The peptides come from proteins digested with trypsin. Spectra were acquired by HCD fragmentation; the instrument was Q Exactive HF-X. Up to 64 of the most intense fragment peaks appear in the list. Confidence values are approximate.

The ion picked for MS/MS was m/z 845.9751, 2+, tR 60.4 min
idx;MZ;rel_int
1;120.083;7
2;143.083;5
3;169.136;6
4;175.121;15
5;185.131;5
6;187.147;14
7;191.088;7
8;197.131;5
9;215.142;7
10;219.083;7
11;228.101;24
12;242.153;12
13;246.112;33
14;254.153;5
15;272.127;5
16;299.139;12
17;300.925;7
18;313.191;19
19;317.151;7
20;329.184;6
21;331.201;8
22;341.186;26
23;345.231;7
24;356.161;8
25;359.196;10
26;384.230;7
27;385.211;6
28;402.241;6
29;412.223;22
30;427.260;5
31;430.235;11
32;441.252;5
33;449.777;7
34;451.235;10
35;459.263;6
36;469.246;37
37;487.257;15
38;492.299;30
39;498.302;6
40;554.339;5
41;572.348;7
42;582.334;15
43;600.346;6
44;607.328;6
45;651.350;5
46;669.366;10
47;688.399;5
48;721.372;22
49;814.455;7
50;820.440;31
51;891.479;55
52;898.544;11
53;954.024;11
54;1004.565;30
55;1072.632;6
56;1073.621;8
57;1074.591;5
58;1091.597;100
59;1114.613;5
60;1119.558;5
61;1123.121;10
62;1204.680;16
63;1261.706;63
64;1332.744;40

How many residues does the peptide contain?
Residues: 17.

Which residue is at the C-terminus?
Arginine, written R.

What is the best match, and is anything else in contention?
SGTIAGISLAVNDFGLR
How sure: 0.99
Close rivals: none close

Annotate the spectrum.
y1 (175.12), y3 (345.23), y4 (492.30), y5 (607.33), y6 (721.37), y7 (820.44), y8 (891.48), y9 (1004.57), y10 (1091.60), y11 (1204.68), y12 (1261.71), y13 (1332.74), b3 (246.11), b4 (359.20), b5 (430.24), b6 (487.26), b7 (600.35), b3-H2O (228.10), b4-H2O (341.19), b5-H2O (412.22), b6-H2O (469.25), b7-H2O (582.33), b8-H2O (669.37), a4 (331.20), a5 (402.24), a6 (459.26), a7 (572.35), int IA (185.13), int TI-CO (187.15), int TI-H2O (197.13), int TI (215.14), int IAG (242.15), int AGIS (329.18), imm F (120.08)

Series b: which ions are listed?
b3, b4, b5, b6 and b7.

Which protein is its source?
Nicotinamide phosphoribosyltransferase (KII88_01170, A0AB35FX74, Leuconostoc gelidum), residues 162 to 178 (other genes whose proteins hold it: 1).